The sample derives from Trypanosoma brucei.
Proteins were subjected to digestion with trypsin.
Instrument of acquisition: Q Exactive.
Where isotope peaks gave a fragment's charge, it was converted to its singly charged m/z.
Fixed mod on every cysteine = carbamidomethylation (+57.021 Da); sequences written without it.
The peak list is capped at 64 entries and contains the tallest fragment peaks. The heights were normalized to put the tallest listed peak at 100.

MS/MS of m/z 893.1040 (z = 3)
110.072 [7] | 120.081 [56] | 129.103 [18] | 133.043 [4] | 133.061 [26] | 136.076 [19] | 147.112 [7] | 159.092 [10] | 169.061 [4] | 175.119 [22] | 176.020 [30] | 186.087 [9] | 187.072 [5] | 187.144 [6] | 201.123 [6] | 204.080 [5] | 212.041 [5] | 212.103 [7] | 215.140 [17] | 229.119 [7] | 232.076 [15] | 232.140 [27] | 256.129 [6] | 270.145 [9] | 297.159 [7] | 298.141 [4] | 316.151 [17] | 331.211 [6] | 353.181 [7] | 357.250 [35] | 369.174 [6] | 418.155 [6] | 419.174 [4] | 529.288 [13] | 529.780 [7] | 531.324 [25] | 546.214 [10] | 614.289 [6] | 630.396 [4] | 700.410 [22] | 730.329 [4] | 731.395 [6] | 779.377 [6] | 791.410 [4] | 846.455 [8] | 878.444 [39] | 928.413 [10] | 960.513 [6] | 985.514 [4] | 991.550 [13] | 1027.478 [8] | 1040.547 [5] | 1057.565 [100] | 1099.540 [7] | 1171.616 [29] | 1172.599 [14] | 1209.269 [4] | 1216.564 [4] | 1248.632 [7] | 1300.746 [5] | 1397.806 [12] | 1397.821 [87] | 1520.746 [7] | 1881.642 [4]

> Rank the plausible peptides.
1. CAWQLADTVLNSFNPNSEVSLVGR, probability 0.99

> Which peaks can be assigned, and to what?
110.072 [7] unassigned | 120.081 [56] immonium F | 129.103 [18] unassigned | 133.043 [4] a1 | 133.061 [26] unassigned | 136.076 [19] unassigned | 147.112 [7] unassigned | 159.092 [10] immonium W | 169.061 [4] unassigned | 175.119 [22] y1 | 176.020 [30] unassigned | 186.087 [9] unassigned | 187.072 [5] int AD | 187.144 [6] unassigned | 201.123 [6] int TV | 204.080 [5] a2 | 212.041 [5] unassigned | 212.103 [7] int NP | 215.140 [17] unassigned | 229.119 [7] int EV | 232.076 [15] b2 | 232.140 [27] y2 | 256.129 [6] unassigned | 270.145 [9] unassigned | 297.159 [7] unassigned | 298.141 [4] int DTV-H2O | 316.151 [17] int DTV | 331.211 [6] y3 | 353.181 [7] unassigned | 357.250 [35] unassigned | 369.174 [6] unassigned | 418.155 [6] b3 | 419.174 [4] unassigned | 529.288 [13] y10^2+ | 529.780 [7] unassigned | 531.324 [25] y5 | 546.214 [10] b4 | 614.289 [6] unassigned | 630.396 [4] y6 | 700.410 [22] unassigned | 730.329 [4] b6 | 731.395 [6] unassigned | 779.377 [6] unassigned | 791.410 [4] unassigned | 846.455 [8] y8 | 878.444 [39] unassigned | 928.413 [10] b8-H2O | 960.513 [6] y9 | 985.514 [4] unassigned | 991.550 [13] unassigned | 1027.478 [8] b9-H2O | 1040.547 [5] y10-NH3 | 1057.565 [100] y10 | 1099.540 [7] unassigned | 1171.616 [29] y11 | 1172.599 [14] unassigned | 1209.269 [4] unassigned | 1216.564 [4] unassigned | 1248.632 [7] unassigned | 1300.746 [5] unassigned | 1397.806 [12] unassigned | 1397.821 [87] unassigned | 1520.746 [7] unassigned | 1881.642 [4] unassigned